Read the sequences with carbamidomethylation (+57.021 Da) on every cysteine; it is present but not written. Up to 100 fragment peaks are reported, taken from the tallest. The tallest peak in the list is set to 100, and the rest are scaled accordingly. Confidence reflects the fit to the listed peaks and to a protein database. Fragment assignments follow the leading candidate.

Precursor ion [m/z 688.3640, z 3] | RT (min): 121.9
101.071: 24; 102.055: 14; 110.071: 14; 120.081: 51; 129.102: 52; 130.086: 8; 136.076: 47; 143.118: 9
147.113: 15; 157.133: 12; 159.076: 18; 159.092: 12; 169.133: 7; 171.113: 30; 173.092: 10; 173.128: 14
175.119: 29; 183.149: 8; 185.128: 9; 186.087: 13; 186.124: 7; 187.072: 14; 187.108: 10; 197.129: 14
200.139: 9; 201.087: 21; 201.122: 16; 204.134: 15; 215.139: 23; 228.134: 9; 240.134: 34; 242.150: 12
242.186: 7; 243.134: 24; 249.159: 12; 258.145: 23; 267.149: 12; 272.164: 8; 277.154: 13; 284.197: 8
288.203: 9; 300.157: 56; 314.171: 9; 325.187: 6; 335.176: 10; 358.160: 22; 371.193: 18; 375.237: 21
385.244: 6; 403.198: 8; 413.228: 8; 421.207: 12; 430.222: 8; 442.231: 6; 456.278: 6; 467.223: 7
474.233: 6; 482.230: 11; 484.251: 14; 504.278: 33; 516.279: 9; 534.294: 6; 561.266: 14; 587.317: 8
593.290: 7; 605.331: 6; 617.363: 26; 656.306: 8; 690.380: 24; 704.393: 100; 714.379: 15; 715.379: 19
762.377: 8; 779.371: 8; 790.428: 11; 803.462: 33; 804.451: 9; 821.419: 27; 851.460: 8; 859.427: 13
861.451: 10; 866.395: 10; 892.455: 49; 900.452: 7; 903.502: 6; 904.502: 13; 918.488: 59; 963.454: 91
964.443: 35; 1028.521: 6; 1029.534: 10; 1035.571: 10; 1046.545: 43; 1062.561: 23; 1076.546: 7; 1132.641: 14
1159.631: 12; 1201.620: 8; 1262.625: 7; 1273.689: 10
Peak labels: 175.119 = y1, 288.203 = y2, 375.237 = y3, 504.278 = y4, 617.363 = y5, 704.393 = y6, 803.462 = y7, 918.488 = y8, 1046.545 = y9, 1159.631 = y10, 258.145 = b3, 421.207 = b4, 534.294 = b5, 605.331 = b6, 240.134 = b3-H2O, 403.198 = b4-H2O, 516.279 = b5-H2O, 587.317 = b6-H2O, 242.150 = int LAG, 484.251 = int QNLQ, 101.071 = Imm-Q, 102.055 = Imm-E, 136.076 = Imm-Y
ID: GSIYLAGQNLQDVSLESLR [99%]
Molecular formula: C89H147N25O31; Monoisotopic mass: 2062.0695 Da; Mass error: +0.3 ppm; Bond coverage: 14 of 18; Protein match: Iron-sulfur clusters transporter ABCB7, mitochondrial (Abcb7, Q61102); Position in protein: 527-545; Taxon: Mus musculus; Observed mass: 2062.070 Da; Residues the ladder does not order: G1-I3, G7-N9

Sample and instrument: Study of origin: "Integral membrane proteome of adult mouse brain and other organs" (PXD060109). The origin of the sample is Mus musculus. Sample details: genotype: wild type; material: skeletal muscle; extract: integral membrane fraction (carbonate-extracted); time: adult. Protease used: trypsin.